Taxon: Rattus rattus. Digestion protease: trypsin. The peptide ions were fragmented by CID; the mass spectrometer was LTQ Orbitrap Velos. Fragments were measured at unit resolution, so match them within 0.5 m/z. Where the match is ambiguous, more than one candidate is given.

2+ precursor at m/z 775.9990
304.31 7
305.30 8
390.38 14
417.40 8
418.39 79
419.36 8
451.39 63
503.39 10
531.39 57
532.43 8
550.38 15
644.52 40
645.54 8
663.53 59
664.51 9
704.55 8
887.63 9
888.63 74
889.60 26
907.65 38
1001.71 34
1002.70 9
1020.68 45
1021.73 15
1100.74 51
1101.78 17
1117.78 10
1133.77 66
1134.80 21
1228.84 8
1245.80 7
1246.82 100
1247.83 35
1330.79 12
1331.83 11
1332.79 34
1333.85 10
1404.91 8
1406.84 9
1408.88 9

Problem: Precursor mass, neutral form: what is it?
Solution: 1549.983 Da, which is the difference m/z − 1.00728 multiplied by 2.

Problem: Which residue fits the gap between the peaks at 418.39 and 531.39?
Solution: The spacing of 113.00 matches leucine or isoleucine (L/I), whose residue mass is 113.08.

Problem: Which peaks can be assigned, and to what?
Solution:
451.39,y1+ +K(itraq8)
550.38,y2+ +V
663.53,y3+ +L
907.65,y5+ +ED
1020.68,y6+ +L
1133.77,y7+ +L
418.39,b1+ +(itraq8)-L
531.39,b2+ +L
644.52,b3+ +L
888.63,b5+ +ED
1001.71,b6+ +L
1100.74,b7+ +V
390.38,a1+
503.39,a2+
419.36,b1+ isotope
664.51,y3+ isotope
1021.73,y6+ isotope
1101.78,b7+ isotope
1134.80,y7+ isotope

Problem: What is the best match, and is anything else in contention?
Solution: (itraq8)-LLLEDLVK(itraq8)
Estimated confidence: 0.99

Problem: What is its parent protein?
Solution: Acetyl-CoA carboxylase 1 (Acaca, P11497, Rattus norvegicus), residues 2221 to 2228.

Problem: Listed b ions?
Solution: b1, b2, b3, b5, b6 and b7.

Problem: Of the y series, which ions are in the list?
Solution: y1, y2, y3, y5, y6 and y7.